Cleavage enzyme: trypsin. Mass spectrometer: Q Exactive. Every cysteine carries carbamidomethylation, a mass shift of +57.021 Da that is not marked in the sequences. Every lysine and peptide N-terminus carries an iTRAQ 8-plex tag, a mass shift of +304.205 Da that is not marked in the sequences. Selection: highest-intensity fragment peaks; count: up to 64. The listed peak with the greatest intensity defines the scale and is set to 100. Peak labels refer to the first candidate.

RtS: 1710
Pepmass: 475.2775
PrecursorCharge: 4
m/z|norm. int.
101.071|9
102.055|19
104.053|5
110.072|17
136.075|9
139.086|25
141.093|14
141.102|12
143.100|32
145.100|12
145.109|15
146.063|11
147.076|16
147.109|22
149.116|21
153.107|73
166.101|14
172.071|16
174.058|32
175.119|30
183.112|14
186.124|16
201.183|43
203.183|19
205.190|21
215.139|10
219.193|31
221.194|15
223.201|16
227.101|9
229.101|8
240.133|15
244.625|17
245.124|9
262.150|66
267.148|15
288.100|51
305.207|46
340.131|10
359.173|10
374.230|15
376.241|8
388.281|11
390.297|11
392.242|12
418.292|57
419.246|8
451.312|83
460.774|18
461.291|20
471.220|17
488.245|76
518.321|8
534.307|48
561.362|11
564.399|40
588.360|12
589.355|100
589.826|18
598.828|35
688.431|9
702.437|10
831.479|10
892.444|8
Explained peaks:
y1 +R 175.119
y2 +S 262.150
y4 +PE 488.245
y4^2+ 244.625
y5^2+ +K 460.774
y6^2+ +F 534.307
y7^2+ +E 598.828
b1 +L 418.292
b3 +GN 589.355
b4 +I 702.437
b5 +E 831.479
y2-17 245.124
y4-17 471.220
y7-18^2+ 589.826
a1 390.297
a3 561.362
Imm-E 102.055
Peptide call: LGNIEFKPESR - 99%
Modifications: only the fixed ones | Formula: C71[13C]14H140N22[15N]2O24 | Precursor mass error: -3.9 ppm | Matched intensity: 37% | Bonds covered: 8 of 10 | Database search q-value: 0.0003 | Precursor neutral mass: 1897.081 Da | Order not shown by the fragments: G2-N3, P8-E9